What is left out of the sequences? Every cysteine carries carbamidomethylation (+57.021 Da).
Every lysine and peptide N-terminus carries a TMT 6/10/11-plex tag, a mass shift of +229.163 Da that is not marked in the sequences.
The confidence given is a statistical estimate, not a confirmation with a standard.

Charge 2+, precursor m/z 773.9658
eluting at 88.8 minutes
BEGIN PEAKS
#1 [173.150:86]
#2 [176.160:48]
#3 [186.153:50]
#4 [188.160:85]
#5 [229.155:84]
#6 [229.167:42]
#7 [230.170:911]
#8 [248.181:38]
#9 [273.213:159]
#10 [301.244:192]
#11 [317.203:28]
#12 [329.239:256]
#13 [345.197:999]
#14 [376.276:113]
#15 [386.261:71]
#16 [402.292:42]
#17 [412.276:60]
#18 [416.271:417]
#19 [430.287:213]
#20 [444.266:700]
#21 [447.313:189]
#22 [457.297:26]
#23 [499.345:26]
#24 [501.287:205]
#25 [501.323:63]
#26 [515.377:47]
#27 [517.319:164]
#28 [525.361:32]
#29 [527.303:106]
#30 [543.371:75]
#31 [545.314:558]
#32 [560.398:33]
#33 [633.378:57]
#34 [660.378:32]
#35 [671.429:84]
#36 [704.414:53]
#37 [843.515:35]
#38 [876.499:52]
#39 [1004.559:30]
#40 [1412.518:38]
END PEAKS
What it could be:
#1 VTIQTAAGEAK: 99%
Monoisotopic mass: 1545.9132 Da
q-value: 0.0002
Organism: Emiliania huxleyi
Neutral mass: 1545.917 Da
Matched peaks:
- whole tag, 230.170
- a1, 301.244
- b1, 329.239
- y1, 376.276
- a2, 402.292
- b2-H2O, 412.276
- b2, 430.287
- y2, 447.313
- a3, 515.377
- b3-H2O, 525.361
- b3, 543.371
- y4, 633.378
- b4, 671.429
- y5, 704.414
- b6, 843.515
- y7, 876.499
- y8, 1004.559

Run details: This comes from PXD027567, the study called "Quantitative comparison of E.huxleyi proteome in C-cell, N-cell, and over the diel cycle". The sample was obtained from Emiliania huxleyi. enzyme=trypsin. The measurements used Q Exactive HF as the mass spectrometer and HCD for fragmentation.